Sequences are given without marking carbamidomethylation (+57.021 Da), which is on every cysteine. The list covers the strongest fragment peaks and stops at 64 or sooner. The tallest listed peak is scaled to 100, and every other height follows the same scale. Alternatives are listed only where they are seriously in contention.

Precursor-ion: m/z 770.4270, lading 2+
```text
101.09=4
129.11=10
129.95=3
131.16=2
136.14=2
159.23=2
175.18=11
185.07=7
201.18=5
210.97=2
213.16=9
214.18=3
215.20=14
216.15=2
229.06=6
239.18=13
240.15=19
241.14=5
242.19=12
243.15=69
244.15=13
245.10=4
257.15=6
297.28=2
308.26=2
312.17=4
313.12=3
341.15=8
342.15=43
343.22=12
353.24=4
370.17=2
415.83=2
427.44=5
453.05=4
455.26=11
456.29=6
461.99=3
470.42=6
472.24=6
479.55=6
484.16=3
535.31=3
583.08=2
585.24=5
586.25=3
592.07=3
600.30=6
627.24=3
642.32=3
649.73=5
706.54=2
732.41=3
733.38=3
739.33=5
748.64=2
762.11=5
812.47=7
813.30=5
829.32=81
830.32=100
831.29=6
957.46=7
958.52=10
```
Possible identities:
1. IEVLQKPFICHR [99%]
Mods: only the fixed ones | Chemical formula: C70H114N20O17S | Monoisotopic mass: 1538.8392 Da | Bond coverage: 10 of 11 | Residues the ladder does not order: I1-E2
Peak identities:
y6+ 829.32
b2+ 243.15
b3+ 342.15
a2+ 215.20
y1+ 175.18
b4+ 455.26
y7+ 957.46
y3+ 472.24
y4+ 585.24
y2+ 312.17
y5+ 732.41

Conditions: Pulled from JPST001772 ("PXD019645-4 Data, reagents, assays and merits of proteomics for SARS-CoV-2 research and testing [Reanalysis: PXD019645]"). Digestion enzyme: trypsin. The measurements were made on Orbitrap Fusion Lumos. Fragment masses are of low resolution, good to about 0.5 m/z.